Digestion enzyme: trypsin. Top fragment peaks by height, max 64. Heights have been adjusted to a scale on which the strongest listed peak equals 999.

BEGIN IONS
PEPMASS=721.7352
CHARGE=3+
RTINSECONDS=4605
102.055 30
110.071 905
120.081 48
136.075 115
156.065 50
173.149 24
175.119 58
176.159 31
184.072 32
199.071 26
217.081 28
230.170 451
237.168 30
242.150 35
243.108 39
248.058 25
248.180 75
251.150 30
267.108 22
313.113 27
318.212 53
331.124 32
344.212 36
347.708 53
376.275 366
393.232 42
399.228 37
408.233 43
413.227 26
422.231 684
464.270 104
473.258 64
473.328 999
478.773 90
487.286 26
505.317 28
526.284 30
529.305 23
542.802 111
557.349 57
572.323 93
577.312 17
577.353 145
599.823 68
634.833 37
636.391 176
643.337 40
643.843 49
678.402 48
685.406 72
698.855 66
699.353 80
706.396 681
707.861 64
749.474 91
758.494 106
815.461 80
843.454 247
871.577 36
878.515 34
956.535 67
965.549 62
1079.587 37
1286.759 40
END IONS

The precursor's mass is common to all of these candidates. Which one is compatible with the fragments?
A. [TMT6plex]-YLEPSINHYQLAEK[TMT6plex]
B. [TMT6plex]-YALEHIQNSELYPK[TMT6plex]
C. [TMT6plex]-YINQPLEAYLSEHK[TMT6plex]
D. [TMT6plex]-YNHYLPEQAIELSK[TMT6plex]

Answer: B

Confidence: confident
Fragment ions: Imm-E at 102.055 | Imm-H at 110.071 | Imm-Y at 136.075 | int SE-H2O at 199.071 | int SE at 217.081 | cleaved tag at 230.170 | y2 2+ at 237.168 | int IQ at 242.150 | int QN at 243.108 | int HI at 251.150 | int EH at 267.108 | int NSE-H2O at 313.113 | int NSE at 331.124 | y1 at 376.275 | b1 at 393.232 | b5-H2O 2+ at 413.227 | b5 2+ at 422.231 | b2 at 464.270 | y2 at 473.328 | b6 2+ at 478.773 | b7 2+ at 542.802 | b3 at 577.353 | b8 2+ at 599.823 | y3 at 636.391 | b9 2+ at 643.337 | b9 2+ iso1 at 643.843 | a4 at 678.402 | b10-H2O 2+ at 698.855 | b10-NH3 2+ at 699.353 | b4 at 706.396 | b10 2+ at 707.861 | y4 at 749.474 | a5 at 815.461 | b5 at 843.454 | y5 at 878.515 | b6 at 956.535 | y6 at 965.549 | y7 at 1079.587